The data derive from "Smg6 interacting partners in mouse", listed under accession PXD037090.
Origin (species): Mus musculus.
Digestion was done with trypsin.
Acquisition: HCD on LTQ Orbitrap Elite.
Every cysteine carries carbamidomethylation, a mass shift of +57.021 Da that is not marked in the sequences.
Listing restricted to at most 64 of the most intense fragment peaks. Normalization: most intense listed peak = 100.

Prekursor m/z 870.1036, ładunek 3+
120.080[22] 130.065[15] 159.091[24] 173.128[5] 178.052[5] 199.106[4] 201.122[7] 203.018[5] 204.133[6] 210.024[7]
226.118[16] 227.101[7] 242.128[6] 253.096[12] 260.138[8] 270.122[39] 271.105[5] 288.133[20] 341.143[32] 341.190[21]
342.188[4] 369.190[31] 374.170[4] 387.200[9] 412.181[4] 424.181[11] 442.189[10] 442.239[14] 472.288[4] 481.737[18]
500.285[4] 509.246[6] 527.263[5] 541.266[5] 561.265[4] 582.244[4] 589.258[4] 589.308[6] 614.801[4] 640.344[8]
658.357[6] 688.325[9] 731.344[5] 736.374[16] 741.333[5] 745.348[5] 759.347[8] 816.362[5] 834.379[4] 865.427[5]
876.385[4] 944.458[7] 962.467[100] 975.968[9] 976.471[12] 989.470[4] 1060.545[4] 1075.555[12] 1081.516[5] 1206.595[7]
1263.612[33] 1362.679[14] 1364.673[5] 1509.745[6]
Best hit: WTVLSAPQDTFVGMIPEFFTHGK
Certainty: near certain
PTMs: none
Error: +2.2 ppm
Protein: RIKEN cDNA 4930407I10 gene (4930407I10Rik, D3Z5T8)
Location: 76-98
Precursor neutral mass: 2607.289 Da
Annotated peaks: 962.467 = y(8) | 270.122 = b(2)-H2O | 1263.612 = y(11) | 341.143 = internal-PQD | 369.190 = b(3)-H2O | 159.091 = imm(W) | 120.080 = imm(F) | 341.190 = y(3) | 288.133 = b(2) | 481.737 = y(8) 2+ | 736.374 = y(6) | 226.118 = internal-PQ | 442.239 = y(4) | 1362.679 = y(12) | 976.471 = y(17) 2+ isotope | 1075.555 = y(9) | 442.189 = internal-PQDT | 387.200 = b(3) | 688.325 = internal-PQDTFV | 975.968 = y(17) 2+ | 640.344 = b(6)-H2O | 260.138 = a(2) | 759.347 = internal-PEFFTH | 227.101 = internal-PE | 944.458 = y(8)-H2O | 1206.595 = y(10) | 201.122 = internal-TV | 1509.745 = y(13) | 589.308 = y(5) | 204.133 = y(2) | 658.357 = b(6) | 173.128 = internal-TV-CO | 1081.516 = b(10)-H2O | 472.288 = a(4) | 374.170 = internal-PEF | 412.181 = internal-APQD | 589.258 = internal-PQDTF | 199.106 = internal-PE-CO | 500.285 = b(4)